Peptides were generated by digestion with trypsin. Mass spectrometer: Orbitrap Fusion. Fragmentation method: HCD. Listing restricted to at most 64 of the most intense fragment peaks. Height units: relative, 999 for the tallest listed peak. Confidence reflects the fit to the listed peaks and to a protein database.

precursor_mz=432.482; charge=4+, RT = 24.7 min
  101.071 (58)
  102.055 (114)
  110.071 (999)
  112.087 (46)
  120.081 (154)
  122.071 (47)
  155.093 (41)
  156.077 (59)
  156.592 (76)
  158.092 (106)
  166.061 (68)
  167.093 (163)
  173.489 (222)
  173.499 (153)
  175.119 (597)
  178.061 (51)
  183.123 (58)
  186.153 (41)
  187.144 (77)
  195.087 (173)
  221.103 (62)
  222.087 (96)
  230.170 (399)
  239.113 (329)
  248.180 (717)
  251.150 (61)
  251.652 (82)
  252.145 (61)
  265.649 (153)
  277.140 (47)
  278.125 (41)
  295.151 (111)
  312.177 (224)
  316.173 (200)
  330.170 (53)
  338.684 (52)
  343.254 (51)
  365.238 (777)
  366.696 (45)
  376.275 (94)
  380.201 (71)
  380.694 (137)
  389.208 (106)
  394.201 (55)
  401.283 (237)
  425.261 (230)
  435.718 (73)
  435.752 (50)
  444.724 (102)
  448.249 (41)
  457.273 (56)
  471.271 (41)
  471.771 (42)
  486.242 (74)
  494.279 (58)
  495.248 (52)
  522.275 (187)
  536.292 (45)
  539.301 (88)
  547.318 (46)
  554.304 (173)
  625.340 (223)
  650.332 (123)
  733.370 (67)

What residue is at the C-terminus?
R = arginine.

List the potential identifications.
- (+229.16)-THYEQTLAELHR (confidence 99%)

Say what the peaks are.
101.071 imm(Q)
102.055 imm(E)
110.071 imm(H)
112.087 imm(R-NH3)
156.592 y2 2+
158.092 y1-NH3
175.119 y1
230.170 cleaved tag
295.151 y2-NH3
312.177 y2
316.173 b3 2+
380.694 b4 2+
425.261 y3
435.718 b5-H2O 2+
444.724 b5 2+
486.242 b6-H2O 2+
495.248 b6 2+
536.292 y4-H2O
554.304 y4
625.340 y5